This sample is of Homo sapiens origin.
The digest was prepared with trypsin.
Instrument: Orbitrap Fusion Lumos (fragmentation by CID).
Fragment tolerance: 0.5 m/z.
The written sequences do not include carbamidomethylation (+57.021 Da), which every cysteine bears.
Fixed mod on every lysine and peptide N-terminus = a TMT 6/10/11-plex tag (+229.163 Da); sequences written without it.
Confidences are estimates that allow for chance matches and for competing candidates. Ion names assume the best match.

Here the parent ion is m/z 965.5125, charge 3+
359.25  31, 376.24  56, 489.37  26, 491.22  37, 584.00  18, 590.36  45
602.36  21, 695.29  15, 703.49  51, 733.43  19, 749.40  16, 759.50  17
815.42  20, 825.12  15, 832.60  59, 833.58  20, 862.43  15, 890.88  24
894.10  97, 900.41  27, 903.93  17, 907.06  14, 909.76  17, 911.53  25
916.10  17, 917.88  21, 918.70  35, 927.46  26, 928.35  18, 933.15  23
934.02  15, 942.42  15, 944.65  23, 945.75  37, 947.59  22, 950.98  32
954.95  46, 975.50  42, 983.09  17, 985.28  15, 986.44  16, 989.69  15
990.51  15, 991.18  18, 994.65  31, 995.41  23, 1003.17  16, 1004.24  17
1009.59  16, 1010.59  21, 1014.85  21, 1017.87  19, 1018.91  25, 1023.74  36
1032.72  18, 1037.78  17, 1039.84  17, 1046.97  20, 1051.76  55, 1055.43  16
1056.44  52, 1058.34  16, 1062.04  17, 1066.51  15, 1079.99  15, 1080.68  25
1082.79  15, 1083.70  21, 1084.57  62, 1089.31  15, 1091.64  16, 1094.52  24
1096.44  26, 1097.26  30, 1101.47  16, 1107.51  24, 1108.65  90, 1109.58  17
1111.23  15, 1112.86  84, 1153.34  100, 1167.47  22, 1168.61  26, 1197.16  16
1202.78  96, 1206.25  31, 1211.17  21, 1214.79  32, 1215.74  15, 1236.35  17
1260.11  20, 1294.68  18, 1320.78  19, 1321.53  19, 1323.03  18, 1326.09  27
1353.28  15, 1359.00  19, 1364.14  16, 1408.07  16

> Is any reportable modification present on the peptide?
No.

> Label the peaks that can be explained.
376.24 (y1), 491.22 (y2), 590.36 (y3), 703.49 (y4), 832.60 (y5), 945.75 (y6), 1108.65 (y7), 1294.68 (y8), 359.25 (b1), 815.42 (b5), 1101.47 (b9), 1214.79 (b10), 894.10 (b14(2+)), 975.50 (b15(2+)), 1153.34 (b18(2+)), 1202.78 (b19(2+)), 1091.64 (y7-NH3), 833.58 (y5+i), 1109.58 (y7+i), 1215.74 (b10+i)

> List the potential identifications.
EPPVYAAGSLEEQWYLEIVDK (0.99)

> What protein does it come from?
Zinc finger protein 512 (ZNF512, Q96ME7), residues 146 to 166.

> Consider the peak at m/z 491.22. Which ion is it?
The peak at m/z 491.22 comes from y2, that is, the last 2 residues (DK), charge 1+.